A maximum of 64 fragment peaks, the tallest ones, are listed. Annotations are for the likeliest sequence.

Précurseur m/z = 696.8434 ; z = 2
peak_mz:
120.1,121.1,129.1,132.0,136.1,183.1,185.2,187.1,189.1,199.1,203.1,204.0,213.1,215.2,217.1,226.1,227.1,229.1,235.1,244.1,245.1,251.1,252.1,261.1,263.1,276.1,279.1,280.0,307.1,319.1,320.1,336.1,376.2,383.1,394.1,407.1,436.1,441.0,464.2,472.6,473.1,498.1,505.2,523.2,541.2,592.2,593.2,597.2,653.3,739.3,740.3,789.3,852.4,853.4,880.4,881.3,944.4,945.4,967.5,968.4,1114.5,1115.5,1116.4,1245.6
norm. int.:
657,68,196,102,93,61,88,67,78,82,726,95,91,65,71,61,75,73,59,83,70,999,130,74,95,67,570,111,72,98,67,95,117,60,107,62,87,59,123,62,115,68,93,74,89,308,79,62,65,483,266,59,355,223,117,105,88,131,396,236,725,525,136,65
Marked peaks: 189.1 [y(1)]; 251.1 [a(2)]; 261.1 [b(2)-H2O]; 279.1 [b(2)]; 319.1 [y(2)-NH3]; 336.1 [y(2)]; 464.2 [y(3)]; 523.2 [b(4)-H2O]; 541.2 [b(4)]; 592.2 [y(4)]; 593.2 [y(4)+i]; 739.3 [y(5)]; 740.3 [y(5)+i]; 852.4 [y(6)]; 853.4 [y(6)+i]; 967.5 [y(7)]; 968.4 [y(7)+i]; 1114.5 [y(8)]; 1115.5 [y(8)+i]; 1245.6 [y(9)]
Proposed peptides:
  FMFDLFQQFR(me) (0.90)
Chemical formula: C68H93N15O15S | Mass error: +1.9 ppm | Explained intensity: 54% | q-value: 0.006 | Observed mass: 1391.672 Da | Residues whose order the peaks leave open: none

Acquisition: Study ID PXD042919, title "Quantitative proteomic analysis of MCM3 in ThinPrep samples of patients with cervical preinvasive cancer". In terms of species, the sample is from Homo sapiens. Conditions of this sample: material: cervical cytology cells (ThinPrep liquid-based sample); method: Orbitrap Fusion Lumos, DDA. The peptides come from proteins digested with trypsin. Expect fragment mass errors of up to 0.5 m/z.